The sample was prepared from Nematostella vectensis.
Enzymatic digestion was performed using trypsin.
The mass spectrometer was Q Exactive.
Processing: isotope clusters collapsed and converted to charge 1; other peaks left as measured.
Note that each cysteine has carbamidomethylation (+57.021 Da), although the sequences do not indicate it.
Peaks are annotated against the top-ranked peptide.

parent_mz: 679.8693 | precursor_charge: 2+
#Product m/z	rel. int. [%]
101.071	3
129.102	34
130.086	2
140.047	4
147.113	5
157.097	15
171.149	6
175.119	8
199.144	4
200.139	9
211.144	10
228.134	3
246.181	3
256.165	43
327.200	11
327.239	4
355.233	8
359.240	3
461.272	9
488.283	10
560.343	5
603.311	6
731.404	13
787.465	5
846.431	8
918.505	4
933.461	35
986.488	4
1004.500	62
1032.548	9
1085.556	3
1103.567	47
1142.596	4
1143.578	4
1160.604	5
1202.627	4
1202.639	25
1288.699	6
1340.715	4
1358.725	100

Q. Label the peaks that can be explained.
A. a2 at 129.102 | b2 at 157.097 | internal VV-CO at 171.149 | y1 at 175.119 | internal VV at 199.144 | b3 at 256.165 | a4 at 327.239 | b4 at 355.233 | y3 at 359.240 | y4 at 488.283 | y5 at 603.311 | y6 at 731.404 | y7 at 846.431 | y8 at 933.461 | y9-H2O at 986.488 | y9 at 1004.500 | y10-H2O at 1085.556 | y10 at 1103.567 | y11 at 1202.639 | precursor at 1358.725

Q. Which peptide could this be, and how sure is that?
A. GVVVASDKDEAIR
Match confidence: confident

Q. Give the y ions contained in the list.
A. y1, y3, y4, y5, y6, y7, y8, y9, y10 and y11.

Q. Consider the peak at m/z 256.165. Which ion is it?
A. Peak m/z 256.165 -> b3: the first 3 residues (GVV), charge 1+.

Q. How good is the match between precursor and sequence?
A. The m/z calculates to 679.8673, so the error is +2.9 ppm.